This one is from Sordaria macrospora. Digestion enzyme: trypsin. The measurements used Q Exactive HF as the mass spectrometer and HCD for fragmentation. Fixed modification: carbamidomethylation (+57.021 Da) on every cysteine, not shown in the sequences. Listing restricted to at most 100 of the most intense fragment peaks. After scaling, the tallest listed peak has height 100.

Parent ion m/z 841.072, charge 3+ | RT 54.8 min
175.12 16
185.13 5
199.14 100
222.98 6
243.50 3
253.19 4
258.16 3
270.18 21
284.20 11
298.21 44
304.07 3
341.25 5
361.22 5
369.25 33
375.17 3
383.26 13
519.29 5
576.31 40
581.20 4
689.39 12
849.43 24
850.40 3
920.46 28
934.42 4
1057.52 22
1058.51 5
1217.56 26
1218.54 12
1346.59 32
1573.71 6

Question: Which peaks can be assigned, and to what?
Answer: 175.12 y1 +R, 361.22 y3 +SV, 519.29 y5 +GT, 576.31 y6 +G, 689.39 y7 +I, 849.43 y8 +C, 920.46 y9 +A, 1057.52 y10 +H, 1217.56 y11 +C, 1346.59 y12 +E, 1573.71 y14 +NI, 934.42 y16(2+) +FM[+15.9949], 199.14 b2 +VV, 298.21 b3 +V, 369.25 b4 +A, 341.25 a4, 185.13 int AI, 270.18 int VVA, 284.20 int VAI, 375.17 int M[+15.9949]NI, 383.26 int VVAI

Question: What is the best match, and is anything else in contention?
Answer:
1. VVVAIGDFM[+15.9949]NIECHACIGGTSVR (0.99)

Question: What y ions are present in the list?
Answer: y1, y3, y5, y6, y7, y8, y9, y10, y11, y12, y14 and y16.

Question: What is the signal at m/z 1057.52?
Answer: Ion y10 is the peak at m/z 1057.52: the last 10 residues (HACIGGTSVR), charge 1+.